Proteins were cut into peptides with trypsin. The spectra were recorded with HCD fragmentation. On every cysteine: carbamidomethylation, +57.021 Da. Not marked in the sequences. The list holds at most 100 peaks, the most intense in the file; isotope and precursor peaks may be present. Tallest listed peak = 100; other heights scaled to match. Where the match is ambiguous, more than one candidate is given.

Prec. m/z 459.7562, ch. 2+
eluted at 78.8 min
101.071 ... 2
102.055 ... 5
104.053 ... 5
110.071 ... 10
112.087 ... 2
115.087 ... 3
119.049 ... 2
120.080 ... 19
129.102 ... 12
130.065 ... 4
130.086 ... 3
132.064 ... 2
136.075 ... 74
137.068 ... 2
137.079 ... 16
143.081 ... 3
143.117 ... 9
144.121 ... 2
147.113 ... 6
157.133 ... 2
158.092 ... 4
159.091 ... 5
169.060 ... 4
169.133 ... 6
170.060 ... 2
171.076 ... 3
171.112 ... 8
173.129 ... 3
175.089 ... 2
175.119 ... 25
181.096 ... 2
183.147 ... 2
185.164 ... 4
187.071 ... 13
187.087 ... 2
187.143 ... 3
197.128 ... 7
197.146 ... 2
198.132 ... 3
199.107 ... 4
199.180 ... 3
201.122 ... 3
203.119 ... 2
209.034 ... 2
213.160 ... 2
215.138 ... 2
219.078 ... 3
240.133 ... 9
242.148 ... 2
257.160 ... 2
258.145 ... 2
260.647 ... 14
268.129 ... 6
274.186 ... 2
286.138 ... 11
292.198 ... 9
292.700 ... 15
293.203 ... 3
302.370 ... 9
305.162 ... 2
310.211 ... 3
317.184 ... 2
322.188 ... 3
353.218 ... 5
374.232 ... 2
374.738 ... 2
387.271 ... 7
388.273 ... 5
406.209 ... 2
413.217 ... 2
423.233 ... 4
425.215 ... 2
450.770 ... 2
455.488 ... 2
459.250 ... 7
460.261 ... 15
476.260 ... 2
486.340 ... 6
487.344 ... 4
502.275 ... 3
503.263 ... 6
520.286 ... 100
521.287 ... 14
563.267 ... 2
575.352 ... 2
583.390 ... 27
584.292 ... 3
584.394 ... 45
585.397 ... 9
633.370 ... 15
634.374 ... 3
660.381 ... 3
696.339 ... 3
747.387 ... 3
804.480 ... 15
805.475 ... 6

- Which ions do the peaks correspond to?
  y1 +R 175.119, y2 +F 322.188, y3 +T 423.233, y4 +P 520.286, y4^2 260.647, y5 +I 633.370, b2 +EG 187.071, b3 +V 286.138, y1-17 158.092, y2-17 305.162, y3-17 406.209, y4-18 502.275, y4-17 503.263, b2-18 169.060, b3-18 268.129, a1 102.055, a3 258.145, VIP internal 310.211, imm R-17 112.087, imm F 120.080, y4 iso1 521.287, y5 iso1 634.374

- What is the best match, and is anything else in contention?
  EGVIPTFR (prob. 0.99)

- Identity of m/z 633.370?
  Peak m/z 633.370 -> y5: the last 5 residues (IPTFR), charge 1+.

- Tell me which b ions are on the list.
  b2 and b3.

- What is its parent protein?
  Sodium leak channel NALCN (Nalcn, Q8BXR5, Mus musculus), residues 1482 to 1489; the same sequence is also encoded elsewhere (other genes: 1).